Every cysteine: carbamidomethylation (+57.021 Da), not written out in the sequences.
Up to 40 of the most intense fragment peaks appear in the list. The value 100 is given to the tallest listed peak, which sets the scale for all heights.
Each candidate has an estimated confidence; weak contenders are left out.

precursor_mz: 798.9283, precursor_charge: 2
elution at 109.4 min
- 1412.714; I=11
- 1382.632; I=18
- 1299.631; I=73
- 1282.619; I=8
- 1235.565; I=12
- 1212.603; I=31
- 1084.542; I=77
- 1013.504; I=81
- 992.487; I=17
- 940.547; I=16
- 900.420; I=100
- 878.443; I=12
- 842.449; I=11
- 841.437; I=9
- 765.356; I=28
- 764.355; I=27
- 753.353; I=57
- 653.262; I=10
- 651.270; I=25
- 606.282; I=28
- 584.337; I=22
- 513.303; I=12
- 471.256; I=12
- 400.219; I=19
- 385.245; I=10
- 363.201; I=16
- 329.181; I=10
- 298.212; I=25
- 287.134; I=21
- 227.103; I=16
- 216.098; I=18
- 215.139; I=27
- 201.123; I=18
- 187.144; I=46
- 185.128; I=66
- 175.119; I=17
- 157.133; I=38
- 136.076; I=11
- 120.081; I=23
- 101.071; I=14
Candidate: ALISQALFFNESTR (confidence 0.90)
Mods: none; Molecular formula: C72H113N19O22; Monoisotopic mass: 1595.8308 Da; Precursor error: +7.1 ppm; Backbone bonds with an ion: 10 of 13; Measured neutral mass: 1595.842 Da; Order taken from the database: A1-L2, N10-E11, S12-T13
Annotated peaks: 101.07: immonium Q, 120.08: immonium F, 157.13: a2+, 175.12: y1+, 185.13: b2+, 201.12: int. IS, 216.10: int. SQ, 287.13: int. SQA, 298.21: b3+, 329.18: int. ISQ, 363.20: y3+, 385.25: b4+, 400.22: int. ISQA, 513.30: b5+, 584.34: b6+, 606.28: y5+, 753.35: y6+, 900.42: y7+, 1013.50: y8+, 1084.54: y9+, 1212.60: y10+, 1299.63: y11+, 1412.71: y12+

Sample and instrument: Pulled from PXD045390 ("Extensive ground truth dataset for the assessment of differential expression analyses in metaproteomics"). enzyme=trypsin. The instrument in this experiment was Orbitrap Exploris 480; ions were fragmented by HCD.